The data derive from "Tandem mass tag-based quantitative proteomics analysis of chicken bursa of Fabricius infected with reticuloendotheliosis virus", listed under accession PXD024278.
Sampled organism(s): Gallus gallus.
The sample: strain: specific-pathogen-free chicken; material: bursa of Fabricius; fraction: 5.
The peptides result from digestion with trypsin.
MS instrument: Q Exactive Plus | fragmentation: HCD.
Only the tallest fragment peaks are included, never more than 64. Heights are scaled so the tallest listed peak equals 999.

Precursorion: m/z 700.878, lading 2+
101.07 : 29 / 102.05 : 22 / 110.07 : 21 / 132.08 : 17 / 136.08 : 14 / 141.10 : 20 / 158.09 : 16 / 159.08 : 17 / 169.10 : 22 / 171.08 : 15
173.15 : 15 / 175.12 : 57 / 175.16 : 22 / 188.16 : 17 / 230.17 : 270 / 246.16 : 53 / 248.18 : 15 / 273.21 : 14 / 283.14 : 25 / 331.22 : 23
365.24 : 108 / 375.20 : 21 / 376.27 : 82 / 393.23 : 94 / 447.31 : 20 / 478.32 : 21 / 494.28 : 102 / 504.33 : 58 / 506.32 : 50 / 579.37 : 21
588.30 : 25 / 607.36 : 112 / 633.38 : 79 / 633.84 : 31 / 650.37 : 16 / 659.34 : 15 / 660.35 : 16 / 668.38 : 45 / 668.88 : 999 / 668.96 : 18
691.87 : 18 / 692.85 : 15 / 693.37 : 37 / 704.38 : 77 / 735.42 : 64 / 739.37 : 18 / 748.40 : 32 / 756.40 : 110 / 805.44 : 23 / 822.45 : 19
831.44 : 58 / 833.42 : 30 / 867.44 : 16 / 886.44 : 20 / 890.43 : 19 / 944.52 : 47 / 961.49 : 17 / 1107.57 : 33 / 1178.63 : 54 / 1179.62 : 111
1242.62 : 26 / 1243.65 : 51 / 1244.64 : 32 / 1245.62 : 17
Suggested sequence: (tmt)-YLM(ox)DEGAK(tmt) (confidence 99%)
Modified residues: a TMT 6/10/11-plex tag on the N-terminus, oxidation on M3 and a TMT 6/10/11-plex tag on K8; Intensity explained: 59%; Bond coverage: 7 of 7; From protein: UDP-glucose 6-dehydrogenase (UGDH, Q5F3T9); Protein positions: 356-363; Protein's organism: Gallus gallus; Stretches of unproven order: none
Assigned peaks: 668.88: precursor-CH4SO(2+) | 230.17: tag ion | 365.24: a1 | 393.23: b1 | 376.27: y1 | 633.38: y4 | 704.38: b4-CH4SO | 831.44: y6-CH4SO | 504.33: y3 | 506.32: b2 | 944.52: y7-CH4SO | 748.40: y5 | 833.42: b5-CH4SO | 102.05: immonium E | 478.32: a2 | 447.31: y2 | 691.87: precursor-H2O(2+) | 961.49: b7-CH4SO | 136.08: immonium Y